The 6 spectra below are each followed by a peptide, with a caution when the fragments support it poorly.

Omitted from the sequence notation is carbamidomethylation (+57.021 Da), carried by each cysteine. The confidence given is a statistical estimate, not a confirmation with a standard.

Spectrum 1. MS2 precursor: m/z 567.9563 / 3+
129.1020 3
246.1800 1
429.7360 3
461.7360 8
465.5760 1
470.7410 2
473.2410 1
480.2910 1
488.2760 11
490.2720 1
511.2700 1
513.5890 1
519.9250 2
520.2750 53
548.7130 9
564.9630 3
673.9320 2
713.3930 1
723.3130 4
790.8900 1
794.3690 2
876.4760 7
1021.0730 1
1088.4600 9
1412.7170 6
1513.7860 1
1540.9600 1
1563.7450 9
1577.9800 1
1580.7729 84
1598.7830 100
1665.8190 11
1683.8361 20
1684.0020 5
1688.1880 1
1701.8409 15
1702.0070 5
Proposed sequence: no peptide assigned

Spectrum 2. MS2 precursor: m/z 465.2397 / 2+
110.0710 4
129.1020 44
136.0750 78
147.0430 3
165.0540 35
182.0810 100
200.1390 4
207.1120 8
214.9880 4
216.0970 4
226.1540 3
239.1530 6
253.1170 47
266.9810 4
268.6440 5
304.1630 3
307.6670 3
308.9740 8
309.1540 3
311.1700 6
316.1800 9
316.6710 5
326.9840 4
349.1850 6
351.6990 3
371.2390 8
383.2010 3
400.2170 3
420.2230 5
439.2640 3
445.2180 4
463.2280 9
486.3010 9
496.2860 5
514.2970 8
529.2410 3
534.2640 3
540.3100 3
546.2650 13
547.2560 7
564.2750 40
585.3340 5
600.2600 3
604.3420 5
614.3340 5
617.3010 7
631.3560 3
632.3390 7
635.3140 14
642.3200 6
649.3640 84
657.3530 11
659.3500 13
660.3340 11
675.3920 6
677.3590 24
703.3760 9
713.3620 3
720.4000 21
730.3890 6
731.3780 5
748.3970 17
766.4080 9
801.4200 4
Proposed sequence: YGKNTIAY
Certainty: 95%
Calculated mass: 928.4654 Da; Precursor mass error: -0.6 ppm; Explained intensity: 61%; Stretches of unproven order: G2-K3
Explained peaks:
136.08  imm(Y)
182.08  y1
216.10  internal-NT
253.12  y2
349.19  b3
400.22  internal-NTIA
445.22  b4-H2O
463.23  b4
546.27  b5-H2O
564.28  b5
649.36  a6
659.35  b6-H2O
660.33  b6-NH3
677.36  b6
720.40  a7
730.39  b7-H2O
748.40  b7
766.41  y7

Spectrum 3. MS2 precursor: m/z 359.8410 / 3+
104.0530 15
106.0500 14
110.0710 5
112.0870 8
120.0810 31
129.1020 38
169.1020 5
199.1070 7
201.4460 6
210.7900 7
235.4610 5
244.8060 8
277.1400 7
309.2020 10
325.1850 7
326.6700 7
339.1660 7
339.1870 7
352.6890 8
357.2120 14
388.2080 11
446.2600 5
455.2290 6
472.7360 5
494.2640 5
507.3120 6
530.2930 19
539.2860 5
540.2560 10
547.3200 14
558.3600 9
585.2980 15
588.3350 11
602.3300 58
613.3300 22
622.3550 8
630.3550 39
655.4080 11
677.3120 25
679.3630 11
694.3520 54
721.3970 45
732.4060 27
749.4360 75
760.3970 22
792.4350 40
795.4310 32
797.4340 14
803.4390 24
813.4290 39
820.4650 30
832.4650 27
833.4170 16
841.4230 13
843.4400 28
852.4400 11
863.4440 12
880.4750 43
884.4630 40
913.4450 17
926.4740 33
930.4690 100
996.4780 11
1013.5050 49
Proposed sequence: M[+15.9949]PRHRFMS
Certainty: 98%
Calculated mass: 1076.5008 Da; Precursor mass error: +0.4 ppm; Explained intensity: 31%; Stretches of unproven order: none
Explained peaks:
104.05  imm(M)
106.05  y1
110.07  imm(H)
112.09  imm(R-NH3)
120.08  imm(F)
339.17  y5^2
540.26  y4
547.32  internal-PRHR
630.36  b5-CH4SO
677.31  y5
694.35  b5
813.43  a6
833.42  y6
841.42  b6
913.45  y7-NH3
930.47  y7

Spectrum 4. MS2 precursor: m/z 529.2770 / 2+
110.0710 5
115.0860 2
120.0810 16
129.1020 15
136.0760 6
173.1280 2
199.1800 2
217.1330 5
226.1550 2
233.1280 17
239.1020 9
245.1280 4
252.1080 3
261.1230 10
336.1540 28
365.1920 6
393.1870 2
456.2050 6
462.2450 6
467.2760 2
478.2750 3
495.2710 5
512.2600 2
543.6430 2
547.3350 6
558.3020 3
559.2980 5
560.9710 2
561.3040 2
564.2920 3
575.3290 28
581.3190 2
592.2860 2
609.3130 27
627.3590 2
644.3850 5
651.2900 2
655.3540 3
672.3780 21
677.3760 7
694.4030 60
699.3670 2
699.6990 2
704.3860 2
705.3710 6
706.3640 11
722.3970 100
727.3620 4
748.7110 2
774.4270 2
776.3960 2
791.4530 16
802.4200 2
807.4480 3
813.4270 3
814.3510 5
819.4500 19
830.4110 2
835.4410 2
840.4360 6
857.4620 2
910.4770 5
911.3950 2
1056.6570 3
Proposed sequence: FPIHNLPYG
Certainty: 95%
Calculated mass: 1056.5393 Da; Precursor mass error: +0.2 ppm; Explained intensity: 77%; Stretches of unproven order: I3-H4, Y8-G9
Explained peaks:
110.07  imm(H)
120.08  imm(F)
136.08  imm(Y)
217.13  a2
233.13  internal-PY-CO
239.10  y2
245.13  b2
252.11  internal-HN
261.12  internal-PY
336.15  y3
365.19  internal-IHN
462.25  internal-PIHN
467.28  a4
478.28  internal-IHNL
495.27  b4
575.33  internal-PIHNL
581.32  a5
592.29  b5-NH3
609.31  b5
672.38  internal-PIHNLP
694.40  a6
704.39  b6-H2O
705.37  b6-NH3
722.40  b6
791.45  a7
802.42  b7-NH3
813.43  y7
819.45  b7
910.48  y8

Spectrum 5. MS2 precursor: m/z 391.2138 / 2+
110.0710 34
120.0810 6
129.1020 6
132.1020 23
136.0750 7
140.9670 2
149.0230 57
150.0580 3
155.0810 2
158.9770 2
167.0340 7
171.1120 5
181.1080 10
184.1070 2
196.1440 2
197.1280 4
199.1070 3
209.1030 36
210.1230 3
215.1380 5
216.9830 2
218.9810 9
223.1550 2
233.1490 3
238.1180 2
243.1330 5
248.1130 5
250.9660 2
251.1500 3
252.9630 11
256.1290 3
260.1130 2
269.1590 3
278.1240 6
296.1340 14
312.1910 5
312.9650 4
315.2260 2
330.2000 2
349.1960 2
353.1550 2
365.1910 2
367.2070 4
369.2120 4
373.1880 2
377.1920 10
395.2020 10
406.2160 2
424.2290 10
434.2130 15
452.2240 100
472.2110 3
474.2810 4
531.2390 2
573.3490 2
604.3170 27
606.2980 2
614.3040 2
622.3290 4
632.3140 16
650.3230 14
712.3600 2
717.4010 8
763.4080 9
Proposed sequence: HASVGPTL
Certainty: 95%
Calculated mass: 780.4130 Da; Precursor mass error: +0.1 ppm; Explained intensity: 61%; Stretches of unproven order: H1-A2
Explained peaks:
110.07  imm(H)
132.10  y1
155.08  internal-GP
171.11  internal-PT-CO
181.11  a2
199.11  internal-PT
209.10  b2
215.14  y2-H2O
233.15  y2
238.12  internal-GPT-H2O
256.13  internal-GPT
278.12  b3-H2O
296.13  b3
312.19  y3-H2O
330.20  y3
367.21  a4
369.21  y4-H2O
377.19  b4-H2O
395.20  b4
424.23  a5
434.21  b5-H2O
452.22  b5
622.33  a7
632.31  b7-H2O
650.32  b7

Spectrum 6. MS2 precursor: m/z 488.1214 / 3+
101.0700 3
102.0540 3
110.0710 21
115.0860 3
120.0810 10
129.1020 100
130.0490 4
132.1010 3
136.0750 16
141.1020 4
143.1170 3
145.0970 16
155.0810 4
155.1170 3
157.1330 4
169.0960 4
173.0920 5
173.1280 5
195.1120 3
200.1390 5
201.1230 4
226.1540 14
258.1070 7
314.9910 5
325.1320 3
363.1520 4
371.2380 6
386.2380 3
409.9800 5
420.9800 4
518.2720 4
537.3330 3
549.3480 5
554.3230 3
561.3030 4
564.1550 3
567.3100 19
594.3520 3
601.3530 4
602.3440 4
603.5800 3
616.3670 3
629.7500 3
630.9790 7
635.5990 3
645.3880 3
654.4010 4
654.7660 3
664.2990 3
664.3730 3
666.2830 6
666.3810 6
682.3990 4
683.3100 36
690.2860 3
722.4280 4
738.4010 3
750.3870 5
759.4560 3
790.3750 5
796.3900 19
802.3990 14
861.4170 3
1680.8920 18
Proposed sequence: no reliable match

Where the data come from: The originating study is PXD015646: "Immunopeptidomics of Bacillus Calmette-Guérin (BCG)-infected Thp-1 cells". Protease: none. Acquired on Orbitrap Fusion Lumos.